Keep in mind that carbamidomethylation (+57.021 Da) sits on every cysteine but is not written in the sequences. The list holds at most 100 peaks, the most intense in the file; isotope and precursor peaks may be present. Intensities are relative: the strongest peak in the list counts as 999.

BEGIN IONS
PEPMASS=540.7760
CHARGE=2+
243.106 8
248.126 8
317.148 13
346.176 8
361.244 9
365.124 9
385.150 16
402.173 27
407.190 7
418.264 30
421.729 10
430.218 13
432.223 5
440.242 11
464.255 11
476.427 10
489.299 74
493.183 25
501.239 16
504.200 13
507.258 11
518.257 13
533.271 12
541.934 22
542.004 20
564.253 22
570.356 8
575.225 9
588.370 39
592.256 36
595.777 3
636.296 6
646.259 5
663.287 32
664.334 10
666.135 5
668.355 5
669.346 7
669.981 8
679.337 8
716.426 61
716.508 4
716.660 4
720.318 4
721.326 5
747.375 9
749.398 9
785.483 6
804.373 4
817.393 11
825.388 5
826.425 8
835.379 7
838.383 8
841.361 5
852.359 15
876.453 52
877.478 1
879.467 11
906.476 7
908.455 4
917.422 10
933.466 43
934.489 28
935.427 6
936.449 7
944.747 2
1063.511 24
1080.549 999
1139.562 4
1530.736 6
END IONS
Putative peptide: FGCQVAGK[+86.0368]K [high]
Calculated mass: 1079.5434 Da; Precursor error: -5.5 ppm; Explained intensity: 74%; Backbone bonds with an ion: 7 of 8; Protein match: Ketohexokinase (Khk, P97328); Location: 280-288; Order not shown by the fragments: K8-K9
Peak labels: y2 361.24; b3 365.12; y3 418.26; y7-NH3++ 430.22; y4 489.30; b4 493.18; a5 564.25; b5-NH3 575.23; y5 588.37; b5 592.26; b6-NH3 646.26; b6 663.29; y6 716.43; y7 876.45; b8-NH3 917.42; y8 933.47; precursor 1080.55

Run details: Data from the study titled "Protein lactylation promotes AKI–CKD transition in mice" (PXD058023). Biological source: Mus musculus. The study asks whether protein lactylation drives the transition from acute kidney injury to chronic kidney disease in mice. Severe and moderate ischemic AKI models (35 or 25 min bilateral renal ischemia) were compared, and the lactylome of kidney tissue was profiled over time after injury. For digestion, trypsin was used. The data come from timsTOF Pro. Where isotope peaks gave a fragment's charge, it was converted to its singly charged m/z.